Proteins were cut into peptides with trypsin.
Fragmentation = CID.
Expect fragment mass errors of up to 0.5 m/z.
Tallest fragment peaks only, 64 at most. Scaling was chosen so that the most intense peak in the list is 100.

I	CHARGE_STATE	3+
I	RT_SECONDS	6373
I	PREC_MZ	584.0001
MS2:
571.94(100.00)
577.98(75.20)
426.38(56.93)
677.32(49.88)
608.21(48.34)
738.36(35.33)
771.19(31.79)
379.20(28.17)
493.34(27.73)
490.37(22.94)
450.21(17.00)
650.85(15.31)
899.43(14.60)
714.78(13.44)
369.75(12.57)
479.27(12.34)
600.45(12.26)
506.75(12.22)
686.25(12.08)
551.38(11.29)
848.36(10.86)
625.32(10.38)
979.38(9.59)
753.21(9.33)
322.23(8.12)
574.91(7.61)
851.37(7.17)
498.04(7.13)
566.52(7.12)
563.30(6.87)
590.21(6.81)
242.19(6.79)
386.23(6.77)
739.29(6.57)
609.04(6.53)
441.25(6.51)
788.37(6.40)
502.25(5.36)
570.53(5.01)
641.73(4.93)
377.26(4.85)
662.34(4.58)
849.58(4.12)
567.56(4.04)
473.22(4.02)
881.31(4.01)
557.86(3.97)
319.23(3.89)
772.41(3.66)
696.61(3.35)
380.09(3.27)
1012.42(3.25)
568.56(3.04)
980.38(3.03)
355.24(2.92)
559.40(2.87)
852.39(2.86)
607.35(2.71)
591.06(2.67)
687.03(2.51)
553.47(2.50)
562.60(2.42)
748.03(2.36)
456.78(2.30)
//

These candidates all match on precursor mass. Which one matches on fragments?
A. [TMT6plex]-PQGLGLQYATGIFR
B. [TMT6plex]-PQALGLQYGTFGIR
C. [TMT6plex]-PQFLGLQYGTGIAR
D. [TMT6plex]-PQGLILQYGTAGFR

Answer: D
Number of matched b and y ions: 3 for A, 2 for B, 2 for C and 15 for D.

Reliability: 99%
Peak identities: y2 (322.23), b5++ (369.75), y3 (379.20), y3 isotope (380.09), y7++ (386.23), b6++ (426.38), y4 (450.21), b7++ (490.37), y9++ (506.75), y5 (551.38), b8++ (571.94), precursor-H2O+++ (577.98), y6-H2O (590.21), y6-H2O isotope (591.06), b9++ (600.45), b4-H2O (607.35), y6 (608.21), y6 isotope (609.04), b4 (625.32), b10++ (650.85), b11-H2O++ (677.32), b11++ (686.25), b12++ (714.78), b5 (738.36), b5 isotope (739.29), y7 (771.19), b13++ (788.37), b6 (851.37), b6 isotope (852.39), y8 (899.43), b7 (979.38), b7 isotope (980.38), y9 (1012.42)